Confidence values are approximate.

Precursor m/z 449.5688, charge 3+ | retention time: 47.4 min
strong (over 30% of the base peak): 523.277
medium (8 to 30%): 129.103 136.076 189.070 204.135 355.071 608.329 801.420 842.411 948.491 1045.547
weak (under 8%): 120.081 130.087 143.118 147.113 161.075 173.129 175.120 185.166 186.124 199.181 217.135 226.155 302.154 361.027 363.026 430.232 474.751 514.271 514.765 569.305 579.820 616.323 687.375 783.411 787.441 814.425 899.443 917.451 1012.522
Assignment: MGLPFNRTPEGK - 0.99
Mods: none | Intensity explained: 71% | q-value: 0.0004 | Observed mass: 1345.685 Da
Fragment matches: imm(F) (120.081), y1-18 (129.103), y1-17 (130.087), y1 (147.113), a2 (161.075), y2-18 (186.124), b2 (189.070), y2 (204.135), b3 (302.154), y4 (430.232), y8^2+ (474.751), y9-18^2+ (514.271), y9-17^2+ (514.765), y9^2+ (523.277), y10^2+ (579.820), y11^2+ (608.329), internal PFNRT (616.323), y6 (687.375), y7-18 (783.411), y7 (801.420), y8 (948.491), y9 (1045.547)

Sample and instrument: Cleavage enzyme: trypsin. The spectra come from Q Exactive, and fragmentation was by HCD.